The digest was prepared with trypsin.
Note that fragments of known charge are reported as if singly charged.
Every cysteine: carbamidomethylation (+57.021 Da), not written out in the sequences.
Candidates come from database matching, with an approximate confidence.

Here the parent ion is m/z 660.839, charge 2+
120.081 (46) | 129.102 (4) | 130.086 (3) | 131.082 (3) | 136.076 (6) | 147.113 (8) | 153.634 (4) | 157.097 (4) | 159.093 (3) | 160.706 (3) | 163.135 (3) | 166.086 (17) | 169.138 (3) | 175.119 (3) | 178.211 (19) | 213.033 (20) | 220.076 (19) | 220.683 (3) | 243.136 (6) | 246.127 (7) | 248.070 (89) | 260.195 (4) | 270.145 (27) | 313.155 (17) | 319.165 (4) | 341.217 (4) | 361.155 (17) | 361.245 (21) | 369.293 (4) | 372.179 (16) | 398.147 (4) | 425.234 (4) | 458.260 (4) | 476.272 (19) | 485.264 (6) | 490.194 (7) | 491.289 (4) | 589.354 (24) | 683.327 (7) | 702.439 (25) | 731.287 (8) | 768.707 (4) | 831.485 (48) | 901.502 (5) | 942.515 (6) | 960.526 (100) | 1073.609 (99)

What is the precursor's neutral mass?
Taking the proton mass 1.00728 off the m/z and then multiplying by 2 gives 1319.663 Da.

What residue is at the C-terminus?
Residue: lysine (K).

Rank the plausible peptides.
SCLEELLDTIK, probability 0.99

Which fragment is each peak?
129.10 y1-H2O; 130.09 y1-NH3; 147.11 y1; 220.08 a2; 243.14 int(LE); 248.07 b2; 260.20 y2; 361.16 b3; 361.25 y3; 372.18 int(LEE); 458.26 y4-H2O; 476.27 y4; 485.26 int(LEEL); 490.19 b4; 589.35 y5; 702.44 y6; 831.49 y7; 942.52 y8-H2O; 960.53 y8; 1073.61 y9

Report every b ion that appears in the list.
b2, b3 and b4.

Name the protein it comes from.
Uncharacterized protein LOC113500911 (LOC113500911, A0A7E5WAG9, Trichoplusia ni), residues 674 to 684.

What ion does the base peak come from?
Assignment for m/z 960.526: y8, i.e. the last 8 residues (EELLDTIK), charge 1+.

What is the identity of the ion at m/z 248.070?
m/z 248.070 is identified as b2, representing the first 2 residues (SC), charge 1+.